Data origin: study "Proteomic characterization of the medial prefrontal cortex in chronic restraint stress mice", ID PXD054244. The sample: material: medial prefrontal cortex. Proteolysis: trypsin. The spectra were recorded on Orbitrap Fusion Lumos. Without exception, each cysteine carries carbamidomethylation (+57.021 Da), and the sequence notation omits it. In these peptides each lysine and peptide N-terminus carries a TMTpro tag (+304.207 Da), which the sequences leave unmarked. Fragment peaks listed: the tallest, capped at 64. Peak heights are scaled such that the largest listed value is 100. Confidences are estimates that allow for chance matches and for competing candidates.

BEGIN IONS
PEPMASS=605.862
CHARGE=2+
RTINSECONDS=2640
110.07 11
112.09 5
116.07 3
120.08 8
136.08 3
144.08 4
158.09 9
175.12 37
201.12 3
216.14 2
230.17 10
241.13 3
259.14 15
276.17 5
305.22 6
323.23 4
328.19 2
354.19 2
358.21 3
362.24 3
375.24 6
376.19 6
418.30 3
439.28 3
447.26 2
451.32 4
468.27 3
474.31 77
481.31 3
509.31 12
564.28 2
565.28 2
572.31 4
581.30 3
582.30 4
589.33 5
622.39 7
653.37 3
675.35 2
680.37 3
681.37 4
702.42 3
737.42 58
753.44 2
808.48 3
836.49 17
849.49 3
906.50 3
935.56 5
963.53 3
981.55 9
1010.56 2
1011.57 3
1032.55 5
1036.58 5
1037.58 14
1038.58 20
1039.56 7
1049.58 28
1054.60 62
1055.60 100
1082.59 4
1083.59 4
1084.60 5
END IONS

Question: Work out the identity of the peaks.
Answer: 175.12 y1 +R, 276.17 y2 +T, 375.24 y3 +V, 474.31 y4 +V, 589.33 y5 +D, 702.42 y6 +L, 849.49 y7 +F, 362.24 b1 +G, 509.31 b2 +F, 622.39 b3 +L, 737.42 b4 +D, 836.49 b5 +V, 935.56 b6 +V, 158.09 y1-NH3, 259.14 y2-NH3, 358.21 y3-NH3, 572.31 y5-NH3, 481.31 a2, 201.12 int(VT), 328.19 int(LDV), 112.09 immonium R-NH3, 120.08 immonium F, 305.22 whole tag

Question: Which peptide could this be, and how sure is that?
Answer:
1. GFLDVVTR (prob. 0.99)

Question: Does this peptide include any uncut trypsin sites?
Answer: There are none.

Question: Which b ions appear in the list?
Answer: b1, b2, b3, b4, b5 and b6.

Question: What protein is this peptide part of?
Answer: UDP-N-acetylhexosamine pyrophosphorylase-like protein 1 (Uap1l1, Q3TW96), residues 339 to 346.